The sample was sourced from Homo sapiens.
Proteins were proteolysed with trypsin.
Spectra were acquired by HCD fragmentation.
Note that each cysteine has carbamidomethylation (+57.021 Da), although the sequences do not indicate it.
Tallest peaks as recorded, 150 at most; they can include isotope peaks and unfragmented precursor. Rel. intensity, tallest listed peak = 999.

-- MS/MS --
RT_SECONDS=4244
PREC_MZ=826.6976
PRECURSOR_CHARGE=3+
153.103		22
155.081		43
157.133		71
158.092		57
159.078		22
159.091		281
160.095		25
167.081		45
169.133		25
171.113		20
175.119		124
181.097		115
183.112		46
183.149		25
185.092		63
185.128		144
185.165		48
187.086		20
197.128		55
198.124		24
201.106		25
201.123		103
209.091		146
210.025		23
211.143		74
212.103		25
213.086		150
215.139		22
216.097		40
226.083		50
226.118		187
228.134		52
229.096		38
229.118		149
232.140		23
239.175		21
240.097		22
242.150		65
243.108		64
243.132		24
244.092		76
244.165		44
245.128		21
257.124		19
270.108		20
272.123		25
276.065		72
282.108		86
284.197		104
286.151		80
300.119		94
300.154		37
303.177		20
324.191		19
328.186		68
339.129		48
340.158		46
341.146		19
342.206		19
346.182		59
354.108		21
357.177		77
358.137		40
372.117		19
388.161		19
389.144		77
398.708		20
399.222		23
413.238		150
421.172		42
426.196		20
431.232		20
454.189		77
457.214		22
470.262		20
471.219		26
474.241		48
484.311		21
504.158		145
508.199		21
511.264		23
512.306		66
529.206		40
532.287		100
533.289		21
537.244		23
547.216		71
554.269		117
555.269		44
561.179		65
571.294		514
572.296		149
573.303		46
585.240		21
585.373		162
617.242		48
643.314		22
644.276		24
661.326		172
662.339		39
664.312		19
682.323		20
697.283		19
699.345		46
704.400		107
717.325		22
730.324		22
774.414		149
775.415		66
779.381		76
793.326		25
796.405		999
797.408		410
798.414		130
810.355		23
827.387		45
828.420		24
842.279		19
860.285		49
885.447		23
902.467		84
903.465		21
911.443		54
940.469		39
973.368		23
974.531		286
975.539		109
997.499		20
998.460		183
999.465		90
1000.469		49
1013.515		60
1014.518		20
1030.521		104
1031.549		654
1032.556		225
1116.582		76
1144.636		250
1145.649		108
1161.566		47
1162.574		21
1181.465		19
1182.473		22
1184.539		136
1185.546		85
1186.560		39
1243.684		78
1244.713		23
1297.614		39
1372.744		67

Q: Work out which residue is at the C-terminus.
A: Arginine, R.

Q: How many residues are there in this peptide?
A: 22 amino acid residues.

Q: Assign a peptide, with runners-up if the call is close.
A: [Gln->pyro-Glu]-QPPDSGPMCDLLWSDPQPQNGR
Reliability: confident
Competing matches: -

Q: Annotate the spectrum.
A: y1 = 175.119, y2 = 232.140, y3 = 346.182, y4 = 474.241, y5 = 571.294, y5++ = 286.151, y6 = 699.345, y7 = 796.405, y7++ = 398.708, y8 = 911.443, y9 = 998.460, y10 = 1184.539, y11 = 1297.614, b2 = 209.091, b4 = 421.172, b5 = 508.199, b8 = 793.326, b11 = 1181.465, y1-NH3 = 158.092, y4-NH3 = 457.214, y5-NH3 = 554.269, y6-NH3 = 682.323, y7-NH3 = 779.381, b6-H2O = 547.216, b7-H2O = 644.276, a2 = 181.097, internal-PDS-H2O = 282.108, internal-PDS = 300.119, internal-DPQ = 341.146, internal-WSD = 389.144, internal-PMCD = 504.158, internal-PMCDL = 617.242, internal-PMCDLL = 730.324, W immonium = 159.091, W immonium isotope = 160.095, y5-NH3 isotope = 555.269, y5 isotope = 572.296, y5 2nd isotope = 573.303, y7 isotope = 797.408, y7 2nd isotope = 798.414, y9 isotope = 999.465, y9 2nd isotope = 1000.469, b11 isotope = 1182.473, y10 isotope = 1185.546